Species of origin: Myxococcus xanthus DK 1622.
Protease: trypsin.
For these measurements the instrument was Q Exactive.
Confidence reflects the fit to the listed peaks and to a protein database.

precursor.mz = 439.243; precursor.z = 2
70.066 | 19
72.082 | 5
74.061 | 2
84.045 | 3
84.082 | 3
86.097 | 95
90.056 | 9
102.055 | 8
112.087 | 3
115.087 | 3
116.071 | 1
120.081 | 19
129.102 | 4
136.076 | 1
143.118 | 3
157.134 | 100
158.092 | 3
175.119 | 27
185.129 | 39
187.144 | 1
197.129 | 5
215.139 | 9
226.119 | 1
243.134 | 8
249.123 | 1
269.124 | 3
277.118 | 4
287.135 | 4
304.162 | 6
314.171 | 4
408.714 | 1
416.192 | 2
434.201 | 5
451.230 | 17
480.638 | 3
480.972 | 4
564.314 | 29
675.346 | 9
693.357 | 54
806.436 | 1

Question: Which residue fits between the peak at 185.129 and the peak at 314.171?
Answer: Between the peaks lies a gap of 129.042, matching glutamate (E), for which the residue mass is 129.043.

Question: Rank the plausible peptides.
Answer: ALELFER - secure

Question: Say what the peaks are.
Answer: 175.119 is y1 +R, 304.162 is y2 +E, 451.230 is y3 +F, 564.314 is y4 +L, 693.357 is y5 +E, 806.436 is y6 +L, 185.129 is b2 +AL, 314.171 is b3 +E, 158.092 is y1-NH3, 287.135 is y2-NH3, 434.201 is y3-NH3, 675.346 is y5-H2O, 157.134 is a2, 215.139 is int. LE-CO, 243.134 is int. LE, 249.123 is int. FE-CO, 277.118 is int. FE, 84.045 is imm. E-H2O, 86.097 is imm. L/I, 102.055 is imm. E, 112.087 is imm. R-NH3, 120.081 is imm. F